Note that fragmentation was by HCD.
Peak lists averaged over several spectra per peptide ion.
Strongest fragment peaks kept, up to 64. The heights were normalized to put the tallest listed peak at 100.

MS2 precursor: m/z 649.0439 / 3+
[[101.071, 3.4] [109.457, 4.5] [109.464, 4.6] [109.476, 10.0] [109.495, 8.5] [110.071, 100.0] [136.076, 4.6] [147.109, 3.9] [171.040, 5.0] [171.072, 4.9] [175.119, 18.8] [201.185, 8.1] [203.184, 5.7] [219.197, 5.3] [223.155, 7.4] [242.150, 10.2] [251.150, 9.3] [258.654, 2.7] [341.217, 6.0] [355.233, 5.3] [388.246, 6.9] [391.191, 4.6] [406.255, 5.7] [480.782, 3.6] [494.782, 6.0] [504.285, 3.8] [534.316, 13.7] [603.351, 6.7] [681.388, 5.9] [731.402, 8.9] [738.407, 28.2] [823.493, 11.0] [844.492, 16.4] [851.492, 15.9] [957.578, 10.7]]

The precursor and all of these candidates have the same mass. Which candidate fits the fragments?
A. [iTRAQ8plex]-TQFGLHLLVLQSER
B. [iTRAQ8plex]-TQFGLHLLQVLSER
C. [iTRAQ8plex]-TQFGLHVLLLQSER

The answer is [iTRAQ8plex]-TQFGLHLLQVLSER, option B. Matched b and y ions: 11 for A, 13 for B and 9 for C.

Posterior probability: 0.99
Peak annotations: {"immonium Q": 101.071, "immonium H": 110.071, "y1": 175.119, "internal LH-CO": 223.155, "internal LQ": 242.150, "internal LH": 251.150, "internal LQV": 341.217, "internal LLQ": 355.233, "y3": 391.191, "b1": 406.255, "b6^2": 494.782, "y4": 504.285, "b2": 534.316, "y5": 603.351, "b3": 681.388, "y6": 731.402, "b4": 738.407, "a5": 823.493, "y7": 844.492, "b5": 851.492, "y8": 957.578}